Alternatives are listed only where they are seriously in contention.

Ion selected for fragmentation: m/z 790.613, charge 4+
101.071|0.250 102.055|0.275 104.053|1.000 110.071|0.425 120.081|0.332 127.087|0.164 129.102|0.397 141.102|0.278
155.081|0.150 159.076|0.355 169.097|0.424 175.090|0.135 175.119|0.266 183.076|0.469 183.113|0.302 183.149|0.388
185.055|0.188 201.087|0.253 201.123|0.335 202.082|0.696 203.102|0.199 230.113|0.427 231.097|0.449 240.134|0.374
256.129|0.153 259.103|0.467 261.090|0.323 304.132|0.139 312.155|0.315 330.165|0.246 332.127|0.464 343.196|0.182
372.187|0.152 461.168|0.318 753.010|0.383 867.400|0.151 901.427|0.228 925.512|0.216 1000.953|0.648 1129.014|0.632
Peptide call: [Acetyl]-SAMEVTEIPAAESEQMKEQVEEMHQQK
Est. probability: 60%
Close rivals: none
Observed mass: 3158.423 Da
Marked peaks:
| m/z | ion |
|---|---|
| 1129.014 | y19^2 |
| 753.010 | y19^3 |
| 867.400 | y22^3 |
| 201.087 | b2 |
| 332.127 | b3 |
| 461.168 | b4 |
| 129.102 | y1-H2O |
| 183.076 | b2-H2O |
| 102.055 | a1 |
| 304.132 | a3 |
| 240.134 | int. PAA |
| 312.155 | int. EVT-H2O |
| 330.165 | int. EVT |
| 101.071 | imm Q |
| 104.053 | imm M |
| 110.071 | imm H |

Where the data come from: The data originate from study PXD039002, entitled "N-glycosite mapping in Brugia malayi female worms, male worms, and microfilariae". Species: Brugia malayi. Worm lysis in SDS/DTT, FASP trypsin digestion, optional Fbs1-GYR N-glycopeptide enrichment, PNGase F deglycosylation in 18O water; nanoLC C18 (Aurora 25 cm) 180 min gradient, Q Exactive, top-10 stepped-energy HCD, technical triplicates. Experimental condition: material: whole worms; time: adult male; treatment: PNGase F deglycosylation in 18O water; extract: total tryptic peptides (no enrichment). Digested with trypsin. For these measurements the instrument was Q Exactive.